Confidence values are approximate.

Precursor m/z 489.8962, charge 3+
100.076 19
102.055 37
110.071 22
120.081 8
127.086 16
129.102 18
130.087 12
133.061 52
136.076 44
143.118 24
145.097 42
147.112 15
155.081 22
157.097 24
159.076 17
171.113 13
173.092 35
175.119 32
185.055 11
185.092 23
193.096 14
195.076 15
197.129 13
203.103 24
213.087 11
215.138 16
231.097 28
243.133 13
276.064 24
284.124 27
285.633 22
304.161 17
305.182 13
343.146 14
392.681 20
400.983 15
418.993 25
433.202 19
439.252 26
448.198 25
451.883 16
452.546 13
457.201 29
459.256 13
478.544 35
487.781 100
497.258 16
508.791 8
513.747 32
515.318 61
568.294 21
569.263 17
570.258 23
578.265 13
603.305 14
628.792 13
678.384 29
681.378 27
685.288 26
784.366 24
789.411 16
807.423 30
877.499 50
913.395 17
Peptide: NPTEIEVDHEER (confident)
Modified residues: none; Monoisotopic mass: 1466.6638 Da; Precursor mass error: +2.1 ppm; Bonds covered: 10 of 11; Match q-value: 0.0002; Neutral mass: 1466.667 Da; Order not fixed by the main ion series: N1-P2
Ions assigned:
102.055 → Imm-E
110.071 → Imm-H
175.119 → y(1)+
195.076 → b(2)-NH3+
285.633 → y(4)++
304.161 → y(2)+
343.146 → y(5)++
392.681 → y(6)++
433.202 → y(3)+
448.198 → y(7)-H2O++
457.201 → y(7)++
513.747 → y(8)++
569.263 → y(9)-H2O++
570.258 → y(4)+
578.265 → y(9)++
628.792 → y(10)++
685.288 → y(5)+
784.366 → y(6)+
913.395 → y(7)+

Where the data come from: The peptides result from digestion with trypsin. The mass spectrometer used was Q Exactive HF, with HCD as the fragmentation method.